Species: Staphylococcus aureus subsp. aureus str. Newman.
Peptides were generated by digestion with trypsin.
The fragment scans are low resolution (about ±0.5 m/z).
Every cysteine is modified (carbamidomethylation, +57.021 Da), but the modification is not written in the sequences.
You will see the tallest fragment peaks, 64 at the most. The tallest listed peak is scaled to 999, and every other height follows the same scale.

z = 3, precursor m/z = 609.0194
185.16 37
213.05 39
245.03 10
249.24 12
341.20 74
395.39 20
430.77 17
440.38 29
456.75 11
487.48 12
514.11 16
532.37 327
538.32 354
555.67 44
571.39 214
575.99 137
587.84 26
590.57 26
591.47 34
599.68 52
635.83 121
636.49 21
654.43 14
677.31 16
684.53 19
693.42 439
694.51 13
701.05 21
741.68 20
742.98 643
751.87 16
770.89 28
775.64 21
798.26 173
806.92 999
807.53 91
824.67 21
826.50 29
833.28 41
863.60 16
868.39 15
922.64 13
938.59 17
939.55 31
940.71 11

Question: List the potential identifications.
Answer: VIQVDEPALR[+10.0083]EGLPLR[+10.0083] (confidence 99%)

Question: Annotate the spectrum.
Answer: 395.39: y3 | 571.39: y10++ | 635.83: y11++ | 693.42: y12++ | 742.98: y13++ | 806.92: y14++ | 575.99: y15+++ | 213.05: b2 | 341.20: b3 | 440.38: b4 | 798.26: y14-H2O++ | 538.32: b5-NH3 or y14+++

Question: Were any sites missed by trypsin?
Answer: Count: 0.

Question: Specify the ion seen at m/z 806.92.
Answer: At m/z 806.92 the ion is y14++, which denotes the last 14 residues (QVDEPALREGLPLR), charge 2+.

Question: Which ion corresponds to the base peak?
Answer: m/z 806.92 is identified as y14++, representing the last 14 residues (QVDEPALREGLPLR), charge 2+.